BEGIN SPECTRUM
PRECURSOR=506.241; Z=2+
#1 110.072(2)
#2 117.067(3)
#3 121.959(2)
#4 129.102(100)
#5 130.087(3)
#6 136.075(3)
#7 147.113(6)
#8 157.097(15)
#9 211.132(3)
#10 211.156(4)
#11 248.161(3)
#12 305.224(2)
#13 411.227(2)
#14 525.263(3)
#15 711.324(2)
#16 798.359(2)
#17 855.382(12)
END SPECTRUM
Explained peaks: y1+ +K = 147.113, y2+ +T = 248.161, y3+ +Y = 411.227, y4+ +N = 525.263, y6+ +GE = 711.324, y7+ +S = 798.359, y8+ +G = 855.382, b2+ +GV = 157.097, y1-NH3+ = 130.087, a2+ = 129.102, imm(Y) = 136.075
Putative peptide: GVGSGENYTK
How sure: secure
Calculated monoisotopic mass: 1010.4669 Da; Share of listed intensity explained: 91%; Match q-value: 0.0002; Organism: Cupriavidus necator; Neutral mass: 1010.467 Da; Residues whose order the peaks leave open: G1-V2, G5-E6

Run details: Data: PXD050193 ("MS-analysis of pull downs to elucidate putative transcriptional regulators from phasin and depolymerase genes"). Organism(s): Cupriavidus necator H16. The proteins were cleaved with trypsin. Instrument | Q Exactive HF. The peak lists were processed by MaxQuant, which moves fragments of known charge to their 1+ m/z.